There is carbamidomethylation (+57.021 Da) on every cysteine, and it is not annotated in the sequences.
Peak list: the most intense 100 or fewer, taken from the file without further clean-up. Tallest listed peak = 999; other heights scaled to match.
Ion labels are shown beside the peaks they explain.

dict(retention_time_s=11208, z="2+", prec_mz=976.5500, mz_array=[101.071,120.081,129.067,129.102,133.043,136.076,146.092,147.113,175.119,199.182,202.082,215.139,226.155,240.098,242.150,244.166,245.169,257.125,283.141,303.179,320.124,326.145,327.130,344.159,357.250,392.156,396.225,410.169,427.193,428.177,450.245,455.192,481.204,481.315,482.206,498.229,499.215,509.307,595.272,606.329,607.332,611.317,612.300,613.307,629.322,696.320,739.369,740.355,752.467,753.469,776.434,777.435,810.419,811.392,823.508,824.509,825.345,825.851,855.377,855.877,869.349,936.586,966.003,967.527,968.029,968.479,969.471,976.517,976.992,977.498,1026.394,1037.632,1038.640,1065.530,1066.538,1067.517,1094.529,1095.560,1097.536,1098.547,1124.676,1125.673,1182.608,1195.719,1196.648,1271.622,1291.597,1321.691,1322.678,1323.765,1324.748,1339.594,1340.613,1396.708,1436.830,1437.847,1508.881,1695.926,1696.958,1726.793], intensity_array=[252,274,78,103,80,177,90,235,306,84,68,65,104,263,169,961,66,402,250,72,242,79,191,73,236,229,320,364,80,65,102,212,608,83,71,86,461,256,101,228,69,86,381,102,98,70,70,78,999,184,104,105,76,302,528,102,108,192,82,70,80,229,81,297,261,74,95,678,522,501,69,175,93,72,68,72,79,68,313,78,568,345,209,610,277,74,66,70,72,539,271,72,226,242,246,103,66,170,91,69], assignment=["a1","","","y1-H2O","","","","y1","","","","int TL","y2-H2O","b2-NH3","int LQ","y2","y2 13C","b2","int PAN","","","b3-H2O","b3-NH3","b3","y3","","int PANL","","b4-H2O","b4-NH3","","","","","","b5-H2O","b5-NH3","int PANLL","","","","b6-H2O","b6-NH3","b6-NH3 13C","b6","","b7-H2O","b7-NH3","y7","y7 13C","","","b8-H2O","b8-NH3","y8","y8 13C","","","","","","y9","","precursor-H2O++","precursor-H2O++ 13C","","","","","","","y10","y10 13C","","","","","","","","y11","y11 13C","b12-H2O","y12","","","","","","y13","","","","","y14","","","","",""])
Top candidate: QQSTALQASTLAPANLLPK [0.99]
Modified residues: none | Theoretical neutral mass: 1951.0738 Da | Precursor mass error: +5.9 ppm | Cleavages seen: 13 of 18 | Protein: Zinc finger protein 592 (ZNF592, Q92610) | Residues: 483-501 | Organism: Homo sapiens | Stretches of unproven order: T4-A5, P13-L16

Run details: The sample was sourced from Homo sapiens. The sample: strain: MCF7; material: cell line. For digestion, trypsin was used. The peptide ions were fragmented by HCD.